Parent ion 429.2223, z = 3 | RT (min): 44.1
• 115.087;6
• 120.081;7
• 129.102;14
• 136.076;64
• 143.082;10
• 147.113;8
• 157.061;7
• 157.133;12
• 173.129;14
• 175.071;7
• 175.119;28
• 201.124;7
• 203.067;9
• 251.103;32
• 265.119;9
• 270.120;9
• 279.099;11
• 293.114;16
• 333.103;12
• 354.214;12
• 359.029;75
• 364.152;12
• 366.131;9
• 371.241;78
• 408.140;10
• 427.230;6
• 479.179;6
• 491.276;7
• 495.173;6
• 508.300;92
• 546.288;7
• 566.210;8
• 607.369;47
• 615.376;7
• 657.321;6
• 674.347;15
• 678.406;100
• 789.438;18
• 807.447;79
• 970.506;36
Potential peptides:
#1 ISDYEAVHPVR (confident, 99%)
Mods: none
Molecular formula: C57H88N16O18
Calculated monoisotopic mass: 1284.6463 Da
Error: -0.9 ppm
Bond coverage: 8 of 10
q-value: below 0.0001
Source protein: Malonyl-CoA decarboxylase C-terminal domain-containing protein (g.17887, A0A1B6GPL9)
Order not fixed by the main ion series: I1-S2, P9-V10
Assigned peaks:
136.076: imm. Y
173.129: a2
175.071: internal SD-CO
175.119: y1
201.124: b2
203.067: internal SD
251.103: internal DY-CO
265.119: internal YE-CO
279.099: internal DY
293.114: internal YE
354.214: y3-NH3
364.152: internal YEA
366.131: internal SDY
371.241: y3
408.140: internal DYE
479.179: internal DYEA
491.276: y4-NH3
495.173: internal SDYE
508.300: y4
607.369: y5
678.406: y6
789.438: y7-H2O
807.447: y7
970.506: y8

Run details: Experimental condition: organism: Cuerna striata; material: spermatostyles (pooled from several males); extract: SDS-PAGE gel slice, in-gel tryptic digest; fraction: gel slice 2. The protease used was trypsin. The peptides were measured on Orbitrap Fusion Lumos.